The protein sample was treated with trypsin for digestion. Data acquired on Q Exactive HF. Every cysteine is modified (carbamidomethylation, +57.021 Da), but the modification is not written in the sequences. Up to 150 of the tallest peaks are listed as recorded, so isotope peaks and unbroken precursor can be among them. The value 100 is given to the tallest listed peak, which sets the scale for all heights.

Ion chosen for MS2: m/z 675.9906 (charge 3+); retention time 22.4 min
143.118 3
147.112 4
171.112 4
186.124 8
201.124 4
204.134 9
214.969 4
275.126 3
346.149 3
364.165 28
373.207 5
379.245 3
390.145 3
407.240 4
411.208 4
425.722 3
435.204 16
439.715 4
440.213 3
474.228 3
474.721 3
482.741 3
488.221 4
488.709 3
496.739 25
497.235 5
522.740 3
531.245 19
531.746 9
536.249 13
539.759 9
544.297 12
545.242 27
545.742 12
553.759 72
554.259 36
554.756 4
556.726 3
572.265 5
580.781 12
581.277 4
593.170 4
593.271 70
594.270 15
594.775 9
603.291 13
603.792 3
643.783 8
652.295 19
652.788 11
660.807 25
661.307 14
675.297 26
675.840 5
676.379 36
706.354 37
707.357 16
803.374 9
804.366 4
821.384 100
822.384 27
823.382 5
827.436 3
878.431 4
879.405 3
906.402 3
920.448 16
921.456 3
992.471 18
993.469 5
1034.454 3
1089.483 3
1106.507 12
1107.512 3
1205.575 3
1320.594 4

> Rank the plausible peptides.
IGVHHYNGNNVDLGTACGK (confidence 0.99)

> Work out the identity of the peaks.
y8: 821.384
b10 2+: 553.759
y6: 593.271
y7: 706.354
b10 2+ isotope: 554.259
y3: 364.165
b10-NH3 2+: 545.242
y8 isotope: 822.384
b12 2+: 660.807
b9 2+: 496.739
b12-NH3 2+: 652.295
b9: 992.471
y7 isotope: 707.357
y9: 920.448
y4: 435.204
y6 isotope: 594.270
b12 2+ isotope: 661.307
b11 2+: 603.291
y5: 536.249
b10: 1106.507
b5: 544.297
b10-NH3 2+ isotope: 545.742
y2: 204.134
y8-H2O: 803.374
y2-H2O: 186.124
b9 isotope: 993.469
y8 2nd isotope: 823.382
b8 2+: 439.715
b7 2+: 411.208
b7-NH3: 804.366
b2: 171.112
b9-NH3 2+: 488.221
b8: 878.431
y1: 147.112
b12: 1320.594
b10 2+ 2nd isotope: 554.756
b4: 407.240
b10-NH3: 1089.483
b8 2+ isotope: 440.213
a2: 143.118
b10 isotope: 1107.512
a4: 379.245
b11: 1205.575
b11 2+ isotope: 603.792
y9 isotope: 921.456
HH internal: 275.126
GTAC internal: 390.145